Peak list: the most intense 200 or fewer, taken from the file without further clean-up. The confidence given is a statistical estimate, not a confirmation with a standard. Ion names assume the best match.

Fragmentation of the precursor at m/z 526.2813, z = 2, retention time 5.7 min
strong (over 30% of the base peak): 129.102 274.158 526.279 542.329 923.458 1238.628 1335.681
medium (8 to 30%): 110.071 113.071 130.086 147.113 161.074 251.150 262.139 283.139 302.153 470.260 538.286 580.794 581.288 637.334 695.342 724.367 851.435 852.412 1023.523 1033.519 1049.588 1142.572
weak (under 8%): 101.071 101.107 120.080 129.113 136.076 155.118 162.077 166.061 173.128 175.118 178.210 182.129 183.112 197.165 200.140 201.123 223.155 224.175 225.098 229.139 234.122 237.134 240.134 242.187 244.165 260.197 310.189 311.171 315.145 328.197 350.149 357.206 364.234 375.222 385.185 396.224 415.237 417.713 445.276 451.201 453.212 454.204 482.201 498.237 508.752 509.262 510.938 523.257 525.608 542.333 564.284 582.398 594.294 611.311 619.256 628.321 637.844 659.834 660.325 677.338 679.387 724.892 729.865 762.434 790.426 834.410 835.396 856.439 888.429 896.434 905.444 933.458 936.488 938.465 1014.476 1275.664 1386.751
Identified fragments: 147.113 (y1), 262.139 (y2), 375.222 (y3), 538.286 (y4), 724.367 (y5), 852.412 (y6), 923.458 (y7), 200.140 (b2), 328.197 (b3), 677.338 (b5), 790.426 (b6), 905.444 (b7), 129.102 (y1-H2O), 130.086 (y1-NH3), 357.206 (y3-H2O), 834.410 (y6-H2O), 835.396 (y6-NH3), 417.713 (y6-H2O^2+), 182.129 (b2-H2O), 183.112 (b2-NH3), 310.189 (b3-H2O), 311.171 (b3-NH3), 888.429 (b7-NH3), 101.107 (a1), 526.279 (precursor^2+), 101.071 (imm(Q)), 136.076 (imm(Y))
Top candidate: KAQWYLDK
Estimated confidence: 0.99
Not ruled out: none close
PTMs: none; Formula: C50H74N12O13; Error: -1.7 ppm

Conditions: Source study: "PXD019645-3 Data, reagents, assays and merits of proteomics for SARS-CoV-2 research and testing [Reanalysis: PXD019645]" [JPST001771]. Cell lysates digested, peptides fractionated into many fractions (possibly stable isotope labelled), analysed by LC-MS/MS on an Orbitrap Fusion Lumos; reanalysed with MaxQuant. Recorded for this sample: material: cells. Digestion enzyme: trypsin. Analysis was carried out on Orbitrap Fusion Lumos.